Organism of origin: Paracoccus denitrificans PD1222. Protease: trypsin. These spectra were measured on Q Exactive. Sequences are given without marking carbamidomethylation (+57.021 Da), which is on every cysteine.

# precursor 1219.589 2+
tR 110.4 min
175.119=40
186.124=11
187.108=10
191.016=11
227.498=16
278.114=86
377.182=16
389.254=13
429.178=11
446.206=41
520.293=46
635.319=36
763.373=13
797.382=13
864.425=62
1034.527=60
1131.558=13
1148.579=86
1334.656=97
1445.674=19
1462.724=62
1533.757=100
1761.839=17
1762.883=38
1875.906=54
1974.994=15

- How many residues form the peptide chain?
  Peptide length = 21 residues.

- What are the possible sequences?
  YNVSVNDLAQWNGLTQDMTLR
Match confidence: almost certain
Runners-up: none in contention

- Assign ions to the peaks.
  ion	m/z
y1	175.119
y3	389.254
y4	520.293
y5	635.319
y6	763.373
y7	864.425
y9	1034.527
y10	1148.579
y11	1334.656
y12	1462.724
y13	1533.757
y15	1761.839
y16	1875.906
y17	1974.994
b2	278.114
b3	377.182
y10-NH3	1131.558
y12-NH3	1445.674
b4-H2O	446.206
internal VS	187.108

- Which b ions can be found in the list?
  b2 and b3.